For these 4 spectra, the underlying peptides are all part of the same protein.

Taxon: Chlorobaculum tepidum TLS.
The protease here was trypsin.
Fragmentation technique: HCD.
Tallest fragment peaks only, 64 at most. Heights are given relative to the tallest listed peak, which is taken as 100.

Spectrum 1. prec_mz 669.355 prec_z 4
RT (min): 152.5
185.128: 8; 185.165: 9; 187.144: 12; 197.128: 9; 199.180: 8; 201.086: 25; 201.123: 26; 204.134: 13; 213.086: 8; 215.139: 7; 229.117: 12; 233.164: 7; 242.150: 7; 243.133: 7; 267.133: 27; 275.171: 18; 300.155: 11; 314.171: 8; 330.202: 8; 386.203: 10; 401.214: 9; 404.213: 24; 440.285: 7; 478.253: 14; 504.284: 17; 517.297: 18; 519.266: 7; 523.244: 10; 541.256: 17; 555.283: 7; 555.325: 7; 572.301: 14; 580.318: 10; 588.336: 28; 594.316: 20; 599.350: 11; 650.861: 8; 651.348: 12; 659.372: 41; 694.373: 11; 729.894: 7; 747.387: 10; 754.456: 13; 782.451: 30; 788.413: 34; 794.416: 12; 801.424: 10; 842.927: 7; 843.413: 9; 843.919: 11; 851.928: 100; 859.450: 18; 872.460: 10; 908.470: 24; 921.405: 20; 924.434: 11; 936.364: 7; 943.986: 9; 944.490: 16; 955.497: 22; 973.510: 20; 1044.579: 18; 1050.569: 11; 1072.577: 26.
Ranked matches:
  ARDLVNLPGNHLSAEDLAEAAIEAGK	probable
Fragment annotation: y2 = 204.134; y3 = 275.171; y4 = 404.213; y5 = 517.297; y6 = 588.336; y7 = 659.372; y8 = 788.413; y9 = 859.450; b5 = 555.325; b7 = 782.451; b10 = 1050.569; b11 2+ = 594.316; b12 2+ = 650.861; b13 2+ = 694.373; b14 2+ = 729.894; b15 2+ = 794.416; b16 2+ = 851.928; b17 2+ = 908.470; b18 2+ = 943.986; y4-H2O = 386.203; y10-NH3 2+ = 478.253; b16-H2O 2+ = 842.927; a7 = 754.456; int LA = 185.128; int AE = 201.086; int LS = 201.123; int IE-CO = 215.139; int DL = 229.117; int IE = 243.133; int DLA = 300.155; int LAE = 314.171; int LVNL = 440.285; int PGNHL = 519.266; b18 2+ M+1 = 944.490

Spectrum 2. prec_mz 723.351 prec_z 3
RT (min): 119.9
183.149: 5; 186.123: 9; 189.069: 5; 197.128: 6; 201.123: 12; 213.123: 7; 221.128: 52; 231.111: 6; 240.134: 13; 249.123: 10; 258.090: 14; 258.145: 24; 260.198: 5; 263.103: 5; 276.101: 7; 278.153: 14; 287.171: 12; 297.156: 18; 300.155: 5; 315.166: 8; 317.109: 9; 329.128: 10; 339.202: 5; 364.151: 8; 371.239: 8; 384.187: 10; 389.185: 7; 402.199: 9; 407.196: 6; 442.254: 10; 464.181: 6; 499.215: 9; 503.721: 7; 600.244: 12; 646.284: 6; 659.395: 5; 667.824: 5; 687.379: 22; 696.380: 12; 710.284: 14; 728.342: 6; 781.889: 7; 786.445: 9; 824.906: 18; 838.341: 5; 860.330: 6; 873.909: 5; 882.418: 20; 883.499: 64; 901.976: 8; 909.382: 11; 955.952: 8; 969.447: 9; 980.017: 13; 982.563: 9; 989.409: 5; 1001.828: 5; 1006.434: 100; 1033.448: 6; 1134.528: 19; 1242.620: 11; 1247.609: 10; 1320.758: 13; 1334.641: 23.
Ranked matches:
  GVTFDSGGISLKPAQGMDEMK	secure
Fragment annotation: y2 = 278.153; y3 = 407.196; y6 = 710.284; y7 = 838.341; y8 = 909.382; y9 = 1006.434; y9 2+ = 503.721; y10 = 1134.528; y11 = 1247.609; y12 = 1334.641; y12 2+ = 667.824; y16 2+ = 824.906; y17 2+ = 882.418; y18 2+ = 955.952; b3 = 258.145; y3-H2O = 389.185; y9-NH3 = 989.409; y17-NH3 2+ = 873.909; b3-H2O = 240.134; b7-H2O = 646.284; int GM = 189.069; int VT = 201.123; int TF-CO = 221.128; int TF-H2O = 231.111; int TF = 249.123; int FD = 263.103; int PAQ = 297.156; int SGGI = 315.166; int DSGG = 317.109; int TFD = 364.151; int PAQGMD = 600.244

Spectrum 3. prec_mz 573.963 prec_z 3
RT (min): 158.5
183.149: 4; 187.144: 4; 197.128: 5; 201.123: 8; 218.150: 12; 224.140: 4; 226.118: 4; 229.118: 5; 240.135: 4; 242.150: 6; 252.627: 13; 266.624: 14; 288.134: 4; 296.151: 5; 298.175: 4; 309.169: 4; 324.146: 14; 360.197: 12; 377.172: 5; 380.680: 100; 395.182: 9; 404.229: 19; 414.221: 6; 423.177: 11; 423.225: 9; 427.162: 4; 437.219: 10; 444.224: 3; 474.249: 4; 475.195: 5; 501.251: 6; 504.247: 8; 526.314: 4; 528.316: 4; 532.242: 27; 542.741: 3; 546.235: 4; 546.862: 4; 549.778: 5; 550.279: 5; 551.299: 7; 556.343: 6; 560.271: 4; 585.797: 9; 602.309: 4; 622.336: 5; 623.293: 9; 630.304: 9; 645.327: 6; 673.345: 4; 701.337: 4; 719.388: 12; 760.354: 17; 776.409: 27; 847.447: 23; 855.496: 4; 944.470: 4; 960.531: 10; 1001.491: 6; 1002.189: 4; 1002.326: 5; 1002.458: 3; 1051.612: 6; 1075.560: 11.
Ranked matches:
  HWAHIDIAGPAFWAK	secure
Fragment annotation: y2 = 218.150; y3 = 404.229; y4 = 551.299; y5 = 622.336; y6 = 719.388; y6 2+ = 360.197; y7 = 776.409; y8 = 847.447; y9 = 960.531; y10 = 1075.560; b2 = 324.146; b3 = 395.182; b4 = 532.242; b4 2+ = 266.624; b5 = 645.327; b6 = 760.354; b6 2+ = 380.680; b7 2+ = 437.219; b8 = 944.470; b9 = 1001.491; b9 2+ = 501.251; b10 2+ = 549.778; y2-NH3 = 201.123; b3-H2O = 377.172; a2 = 296.151; a4 = 504.247; int AGP = 226.118; int ID = 229.118; int IAG = 242.150; b10 2+ M+1 = 550.279

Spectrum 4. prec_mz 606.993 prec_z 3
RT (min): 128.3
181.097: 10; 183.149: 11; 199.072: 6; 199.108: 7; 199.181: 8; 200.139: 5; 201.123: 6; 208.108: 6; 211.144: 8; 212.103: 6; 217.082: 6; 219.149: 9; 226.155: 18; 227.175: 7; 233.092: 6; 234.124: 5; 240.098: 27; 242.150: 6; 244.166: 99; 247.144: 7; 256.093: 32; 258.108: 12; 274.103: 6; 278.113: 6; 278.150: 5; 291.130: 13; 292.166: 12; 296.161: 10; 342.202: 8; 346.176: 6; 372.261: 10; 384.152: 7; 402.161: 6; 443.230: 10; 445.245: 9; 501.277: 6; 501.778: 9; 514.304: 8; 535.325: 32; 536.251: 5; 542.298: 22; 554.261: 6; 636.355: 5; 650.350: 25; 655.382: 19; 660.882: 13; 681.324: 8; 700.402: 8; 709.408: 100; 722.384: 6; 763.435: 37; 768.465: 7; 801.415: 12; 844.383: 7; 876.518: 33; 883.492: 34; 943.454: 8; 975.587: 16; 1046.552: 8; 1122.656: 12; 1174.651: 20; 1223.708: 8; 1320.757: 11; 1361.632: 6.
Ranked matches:
  GSEQPPTFVILDYKPK	secure
Fragment annotation: y2 = 244.166; y3 = 372.261; y4 = 535.325; y5 = 650.350; y6 = 763.435; y7 = 876.518; y8 = 975.587; y9 = 1122.656; y10 = 1223.708; y11 = 1320.757; y11 2+ = 660.882; y12 2+ = 709.408; b3 = 274.103; b4 = 402.161; b8 = 844.383; b9 = 943.454; y2-H2O = 226.155; y12-H2O 2+ = 700.402; b3-H2O = 256.093; b4-H2O = 384.152; int PT-H2O = 181.097; int SE-H2O = 199.072; int PT = 199.108; int IL-CO = 199.181; int SE = 217.082; int FV-CO = 219.149; int IL = 227.175; int EQ-H2O = 240.098; int FV = 247.144; int EQ = 258.108; int PPT-H2O = 278.150; int YK = 292.166; int PPT = 296.161; int ILD = 342.202; int PTF = 346.176; int PPTF = 443.230; int PTFV = 445.245; int PPTFV = 542.298; int PPTFVI = 655.382

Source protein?
Probable cytosol aminopeptidase (pepA, Q8KD74).

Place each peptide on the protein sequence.
ARDLVNLPGNHLSAEDLAEAAIEAGK (192-217), GSEQPPTFVILDYKPK (245-260), GVTFDSGGISLKPAQGMDEMK (273-293), HWAHIDIAGPAFWAK (466-480).

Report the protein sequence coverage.
In residues: 78 of 504, or 15%.